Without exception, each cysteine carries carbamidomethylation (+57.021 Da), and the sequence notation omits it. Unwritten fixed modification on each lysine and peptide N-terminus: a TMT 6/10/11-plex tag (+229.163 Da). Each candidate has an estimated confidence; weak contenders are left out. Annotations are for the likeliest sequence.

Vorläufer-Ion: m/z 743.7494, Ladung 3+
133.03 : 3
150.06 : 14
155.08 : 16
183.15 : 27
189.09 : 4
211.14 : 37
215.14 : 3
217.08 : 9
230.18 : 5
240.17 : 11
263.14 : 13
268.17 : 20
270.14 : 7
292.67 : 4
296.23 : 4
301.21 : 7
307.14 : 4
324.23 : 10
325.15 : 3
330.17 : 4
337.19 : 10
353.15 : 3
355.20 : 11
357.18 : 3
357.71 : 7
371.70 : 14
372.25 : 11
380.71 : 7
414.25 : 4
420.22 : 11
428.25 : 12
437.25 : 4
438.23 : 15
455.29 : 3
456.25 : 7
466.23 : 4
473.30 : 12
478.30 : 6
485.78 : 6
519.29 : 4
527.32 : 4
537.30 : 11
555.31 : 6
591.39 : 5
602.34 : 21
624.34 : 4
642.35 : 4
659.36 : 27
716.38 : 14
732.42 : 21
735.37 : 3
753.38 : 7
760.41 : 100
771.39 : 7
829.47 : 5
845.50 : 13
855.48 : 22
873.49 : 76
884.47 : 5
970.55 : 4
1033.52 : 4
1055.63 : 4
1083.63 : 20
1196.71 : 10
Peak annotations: 150.06 = y1+; 155.08 = int PG; 183.15 = int IP-CO; 189.09 = int ST; 211.14 = int IP; 215.14 = int TI; 217.08 = int SE; 263.14 = y2+; 268.17 = int IPG; 301.21 = b1+; 324.23 = int IPL; 330.17 = int SEL; 355.20 = int PGIS; 372.25 = b2+; 455.29 = b3-H2O+; 456.25 = int PGIST; 473.30 = b3+; 478.30 = int PLIPG; 555.31 = int PGISTV; 591.39 = int PLIPGI; 602.34 = b4+; 659.36 = b5+; 732.42 = a6+; 760.41 = b6+; 845.50 = a7+; 855.48 = b7-H2O+; 873.49 = b7+; 970.55 = b8+; 1033.52 = y10+; 1055.63 = a9+; 1083.63 = b9+; 1196.71 = b10+
Putative IDs:
#1 AATEGTIPLIPGISTVSELM (firm, 99%)
Molecular formula: C96[13C]4H170N21[15N]O32S
Theoretical neutral mass: 2228.2177 Da
Precursor mass error: +3.9 ppm
Intensity explained: 72%
Measured neutral mass: 2228.226 Da
Specificity: one end was not made by the enzyme

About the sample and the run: The origin of the sample is Escherichia coli. Proteolytic enzyme: trypsin. Instrument: Orbitrap Fusion, HCD.